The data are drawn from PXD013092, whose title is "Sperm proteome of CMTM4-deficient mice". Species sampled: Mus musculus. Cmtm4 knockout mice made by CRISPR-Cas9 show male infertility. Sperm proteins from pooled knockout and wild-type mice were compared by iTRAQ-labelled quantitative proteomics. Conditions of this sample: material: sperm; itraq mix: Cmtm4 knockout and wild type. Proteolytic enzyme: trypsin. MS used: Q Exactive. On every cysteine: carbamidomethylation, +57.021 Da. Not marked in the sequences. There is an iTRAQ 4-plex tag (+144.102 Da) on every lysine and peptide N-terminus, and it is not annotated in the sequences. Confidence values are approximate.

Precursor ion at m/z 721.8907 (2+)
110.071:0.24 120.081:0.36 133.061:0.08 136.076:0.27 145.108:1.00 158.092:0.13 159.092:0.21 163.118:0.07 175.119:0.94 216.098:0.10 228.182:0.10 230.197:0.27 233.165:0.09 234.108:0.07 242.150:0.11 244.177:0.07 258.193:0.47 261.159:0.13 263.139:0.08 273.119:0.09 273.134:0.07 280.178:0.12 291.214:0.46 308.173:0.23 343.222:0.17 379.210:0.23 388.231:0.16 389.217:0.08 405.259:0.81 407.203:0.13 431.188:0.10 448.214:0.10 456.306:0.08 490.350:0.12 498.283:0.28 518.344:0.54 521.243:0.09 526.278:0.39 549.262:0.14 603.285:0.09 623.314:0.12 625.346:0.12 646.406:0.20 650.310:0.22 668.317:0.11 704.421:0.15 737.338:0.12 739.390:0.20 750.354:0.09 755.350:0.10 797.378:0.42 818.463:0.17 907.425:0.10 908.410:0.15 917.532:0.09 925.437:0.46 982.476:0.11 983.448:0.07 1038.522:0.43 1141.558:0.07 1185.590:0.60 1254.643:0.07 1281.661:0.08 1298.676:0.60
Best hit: LFLQFTTGTDR
Probability: 99%
Alternative assignments: none in contention
Chemical formula: C63[13C]3H103N16[15N]O19
Order taken from the database: G8-D10
Peak labels:
| m/z | ion |
|---|---|
| 145.108 | intact tag |
| 175.119 | y1 |
| 405.259 | b2 |
| 1185.590 | y10 |
| 518.344 | b3 |
| 258.193 | b1 |
| 925.437 | y8 |
| 1038.522 | y9 |
| 797.378 | y7 |
| 120.081 | imm(F) |
| 230.197 | a1 |
| 650.310 | y6 |
| 646.406 | b4 |
| 908.410 | y8-NH3 |
| 549.262 | y5 |
| 158.092 | y1-NH3 |
| 261.159 | FL internal |
| 490.350 | a3 |
| 242.150 | LQ internal |
| 907.425 | y8-H2O |
| 431.188 | y4-NH3 |
| 448.214 | y4 |
| 273.119 | y2-NH3 |
| 233.165 | FL-CO internal |
| 389.217 | FLQ internal |